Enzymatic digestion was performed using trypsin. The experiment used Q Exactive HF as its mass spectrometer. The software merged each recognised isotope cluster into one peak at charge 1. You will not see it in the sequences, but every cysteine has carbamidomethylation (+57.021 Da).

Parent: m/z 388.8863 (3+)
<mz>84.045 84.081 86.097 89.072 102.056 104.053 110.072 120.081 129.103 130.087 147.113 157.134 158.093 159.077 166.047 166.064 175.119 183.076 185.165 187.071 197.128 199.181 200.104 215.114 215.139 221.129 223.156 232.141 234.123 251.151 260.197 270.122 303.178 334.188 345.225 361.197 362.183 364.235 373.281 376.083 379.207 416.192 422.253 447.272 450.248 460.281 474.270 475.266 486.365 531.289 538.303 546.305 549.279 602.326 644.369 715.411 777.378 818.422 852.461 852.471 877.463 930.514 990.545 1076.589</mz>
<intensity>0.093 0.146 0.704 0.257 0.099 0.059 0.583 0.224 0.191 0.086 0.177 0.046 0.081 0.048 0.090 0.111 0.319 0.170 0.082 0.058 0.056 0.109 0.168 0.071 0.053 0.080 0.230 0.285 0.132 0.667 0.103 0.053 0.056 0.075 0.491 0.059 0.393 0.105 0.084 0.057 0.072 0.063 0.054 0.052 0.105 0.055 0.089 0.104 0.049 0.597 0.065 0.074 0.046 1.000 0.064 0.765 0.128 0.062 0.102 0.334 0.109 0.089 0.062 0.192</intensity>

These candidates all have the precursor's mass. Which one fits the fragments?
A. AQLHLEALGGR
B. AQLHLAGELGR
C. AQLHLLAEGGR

B: AQLHLAGELGR. b and y ions with a match: 8 for A, 11 for B and 8 for C.

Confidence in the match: 0.99
What each peak is: Imm-E-H2O = 84.045 | Imm-L/I = 86.097 | Imm-E = 102.056 | Imm-H = 110.072 | y1-NH3 = 158.093 | internal-GE-CO = 159.077 | y1 = 175.119 | b2-NH3 = 183.076 | internal-GE = 187.071 | b2 = 200.104 | y2-NH3 = 215.114 | internal-LH-CO = 223.156 | y2 = 232.141 | internal-LH = 251.151 | y3 = 345.225 | internal-LHL = 364.235 | internal-QLH = 379.207 | a4 = 422.253 | b4 = 450.248 | y4 = 474.270 | y5 = 531.289 | y10-H2O 2+ = 538.303 | b5-NH3 = 546.305 | y6 = 602.326 | y7 = 715.411 | y8 = 852.471 | b10 = 990.545 | y10-NH3 = 1076.589